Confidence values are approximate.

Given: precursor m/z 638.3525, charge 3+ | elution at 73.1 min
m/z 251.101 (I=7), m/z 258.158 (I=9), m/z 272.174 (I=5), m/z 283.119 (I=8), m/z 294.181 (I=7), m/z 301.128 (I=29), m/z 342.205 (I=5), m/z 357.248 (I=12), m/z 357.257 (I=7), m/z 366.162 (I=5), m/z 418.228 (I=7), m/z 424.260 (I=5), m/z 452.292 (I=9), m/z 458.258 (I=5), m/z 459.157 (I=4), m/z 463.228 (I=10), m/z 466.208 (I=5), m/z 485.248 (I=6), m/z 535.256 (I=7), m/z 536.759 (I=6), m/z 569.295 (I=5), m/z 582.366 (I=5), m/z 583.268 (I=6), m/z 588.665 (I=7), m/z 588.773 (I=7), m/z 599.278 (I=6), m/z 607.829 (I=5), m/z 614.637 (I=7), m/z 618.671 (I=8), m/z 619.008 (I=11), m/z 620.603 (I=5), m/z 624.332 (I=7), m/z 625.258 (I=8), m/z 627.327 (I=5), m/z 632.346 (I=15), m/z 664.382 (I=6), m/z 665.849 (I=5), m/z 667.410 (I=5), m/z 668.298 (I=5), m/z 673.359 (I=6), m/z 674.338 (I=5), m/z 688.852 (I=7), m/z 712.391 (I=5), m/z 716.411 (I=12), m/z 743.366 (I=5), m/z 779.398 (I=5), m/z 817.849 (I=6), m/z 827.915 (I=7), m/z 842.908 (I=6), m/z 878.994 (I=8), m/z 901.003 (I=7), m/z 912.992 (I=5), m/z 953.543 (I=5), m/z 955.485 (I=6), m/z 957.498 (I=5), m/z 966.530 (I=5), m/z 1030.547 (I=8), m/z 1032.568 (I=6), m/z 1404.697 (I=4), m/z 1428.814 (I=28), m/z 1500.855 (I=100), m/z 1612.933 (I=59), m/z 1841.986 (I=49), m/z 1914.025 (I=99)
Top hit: GGWIATLLATQKPNSIDK
Match confidence: 90%
Modified residues: none
Formula: C86H141N23O26
Precursor mass error: -3.2 ppm
Matched intensity: 24%
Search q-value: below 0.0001
Protein match: Pimeloyl-ACP methyl ester carboxylesterase (SAMN05444388_10690, A0A1M5PX51)
Residues: 153-170
Neutral mass: 1912.036 Da
Annotated peaks: {"283.12": "b3-H2O", "301.13": "b3", "485.25": "b5", "607.83": "y11++", "632.35": "prec-H2O+++", "664.38": "y12++", "673.36": "y6", "966.53": "b10-H2O", "1030.55": "y9", "1428.81": "y13", "1612.93": "y15"}

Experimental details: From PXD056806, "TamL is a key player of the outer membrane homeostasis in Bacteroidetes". Taxonomy: Flavobacterium johnsoniae. Recorded for this sample: medium: CYE medium. The protease used was trypsin. MS used: timsTOF Pro.